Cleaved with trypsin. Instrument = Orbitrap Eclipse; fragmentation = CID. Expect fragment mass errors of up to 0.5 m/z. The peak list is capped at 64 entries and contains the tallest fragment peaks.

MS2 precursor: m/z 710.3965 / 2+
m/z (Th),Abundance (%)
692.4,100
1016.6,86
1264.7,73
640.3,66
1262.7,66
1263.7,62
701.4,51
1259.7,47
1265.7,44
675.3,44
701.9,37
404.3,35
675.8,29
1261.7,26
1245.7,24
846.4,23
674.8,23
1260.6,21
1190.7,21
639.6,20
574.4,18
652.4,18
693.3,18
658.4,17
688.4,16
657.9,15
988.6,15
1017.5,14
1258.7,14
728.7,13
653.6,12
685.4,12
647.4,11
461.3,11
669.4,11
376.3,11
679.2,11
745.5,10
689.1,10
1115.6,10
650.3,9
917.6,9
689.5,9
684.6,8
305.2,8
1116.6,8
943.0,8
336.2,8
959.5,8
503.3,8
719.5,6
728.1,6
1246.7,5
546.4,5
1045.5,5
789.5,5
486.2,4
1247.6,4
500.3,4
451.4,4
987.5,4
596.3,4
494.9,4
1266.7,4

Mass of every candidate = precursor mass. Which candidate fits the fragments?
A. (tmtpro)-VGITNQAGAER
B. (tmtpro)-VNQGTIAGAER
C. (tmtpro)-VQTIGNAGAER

Selected: A, (tmtpro)-VGITNQAGAER.

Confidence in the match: almost certain, 99%
Peak identities: a1 at 376.3 | b1 at 404.3 | b2 at 461.3 | y5-NH3 at 486.2 | y5 at 503.3 | a3 at 546.4 | b3 at 574.4 | a4 at 647.4 | b4 at 675.3 | precursor-H2O++ at 701.4 | y7 at 745.5 | b5 at 789.5 | y8 at 846.4 | b6 at 917.6 | y9 at 959.5 | b7 at 988.6 | y10 at 1016.6 | y10 isotope at 1017.5 | b8 at 1045.5 | b10 at 1245.7 | b10 isotope at 1246.7